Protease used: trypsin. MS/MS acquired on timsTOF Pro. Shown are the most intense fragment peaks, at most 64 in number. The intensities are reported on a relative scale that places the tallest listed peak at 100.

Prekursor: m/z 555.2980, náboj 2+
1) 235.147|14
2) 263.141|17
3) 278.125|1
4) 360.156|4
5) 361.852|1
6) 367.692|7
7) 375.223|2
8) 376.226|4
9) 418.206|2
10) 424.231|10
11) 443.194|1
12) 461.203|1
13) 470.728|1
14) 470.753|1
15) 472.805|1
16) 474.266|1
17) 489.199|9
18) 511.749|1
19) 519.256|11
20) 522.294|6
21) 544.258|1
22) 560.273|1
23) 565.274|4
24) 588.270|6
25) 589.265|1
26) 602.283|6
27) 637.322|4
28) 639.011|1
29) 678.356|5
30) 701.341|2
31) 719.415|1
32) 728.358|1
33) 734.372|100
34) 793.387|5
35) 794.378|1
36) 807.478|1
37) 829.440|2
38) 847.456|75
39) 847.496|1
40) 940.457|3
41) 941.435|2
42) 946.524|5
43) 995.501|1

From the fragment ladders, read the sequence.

A precursor at m/z 555.2980 with charge 2+ means a neutral mass of 1108.581 Da.

From a start of water plus a proton (19.018), the y ions read from the C-terminal end:
y(n) 375.223: +356.205 = a gap (residues unknown)
y(n) 522.294: +147.071 = F
y(n) 637.322: +115.028 = possibly D
y(n) 734.372: +97.050 = P
y(n) 847.456: +113.084 = L/I
y(n) 946.524: +99.068 = V
What is left from the last y ion to MH+: 163.06 = Y

Starting from a proton (1.007), the b series reads from the N-terminus:
b2 263.141: +262.134 = a gap that may be V + Y (this step gives no order)
b3 376.226: +113.085 = L/I

The steps fix YVLP[gap 115.028]F[gap 356.205], where a mass stands for residues that they leave open. L is written for L/I.

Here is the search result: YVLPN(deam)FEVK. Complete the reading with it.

115.028 Da is N(deam), whose residues add up to 115.027.
356.205 Da is EVK, whose residues add up to 356.206.
The peptide's calculated mass is 1108.580 Da.

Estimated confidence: confident
Peak labels:
y3	375.22
y4	522.29
y5	637.32
y6	734.37
y6 2+	367.69
y7	847.46
y7 2+	424.23
y8	946.52
b2	263.14
b3	376.23
y7-H2O	829.44
a2	235.15
internal PN(deam)F	360.16
internal PN(deam)FE	489.20
internal PN(deam)FEV	588.27